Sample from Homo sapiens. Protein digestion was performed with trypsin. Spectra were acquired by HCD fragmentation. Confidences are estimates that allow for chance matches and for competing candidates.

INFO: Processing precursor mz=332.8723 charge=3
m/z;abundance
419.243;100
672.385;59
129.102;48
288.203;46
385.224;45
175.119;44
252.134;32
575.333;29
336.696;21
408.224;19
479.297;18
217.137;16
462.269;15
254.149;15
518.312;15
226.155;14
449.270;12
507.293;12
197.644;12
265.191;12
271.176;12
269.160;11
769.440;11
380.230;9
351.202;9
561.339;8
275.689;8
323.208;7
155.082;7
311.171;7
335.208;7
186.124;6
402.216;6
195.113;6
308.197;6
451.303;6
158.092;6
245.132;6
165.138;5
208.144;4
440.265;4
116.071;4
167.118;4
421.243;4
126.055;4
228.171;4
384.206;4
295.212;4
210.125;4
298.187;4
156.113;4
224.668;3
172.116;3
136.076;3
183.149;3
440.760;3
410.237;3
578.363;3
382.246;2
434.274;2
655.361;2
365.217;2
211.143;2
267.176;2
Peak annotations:
y1+	175.12
y2+	288.20
y3+	419.24
y3++	210.13
y4+	518.31
y5+	575.33
y6+	672.39
y6++	336.70
y7+	769.44
y7++	385.22
y8++	449.27
b2+	228.17
b5+	479.30
b6+	578.36
y1-NH3+	158.09
y2-NH3+	271.18
y3-NH3+	402.22
y6-NH3+	655.36
y8-NH3++	440.76
b2-NH3+	211.14
b3-NH3+	308.20
b5-NH3+	462.27
b6-NH3+	561.34
a5+	451.30
PG internal	155.08
PP-CO internal	167.12
PP internal	195.11
MI-CO internal	217.14
KP internal	226.16
MI internal	245.13
PPG internal	252.13
PGV internal	254.15
KPP internal	323.21
PPGV internal	351.20
KPPG internal	380.23
Call: VKPPGVMIR
Match confidence: very strong
PTMs: none | Molecular formula: C45H81N13O10S | Calculated monoisotopic mass: 995.5950 Da | Mass error: +0.1 ppm | Species: Homo sapiens | Measured neutral mass: 995.595 Da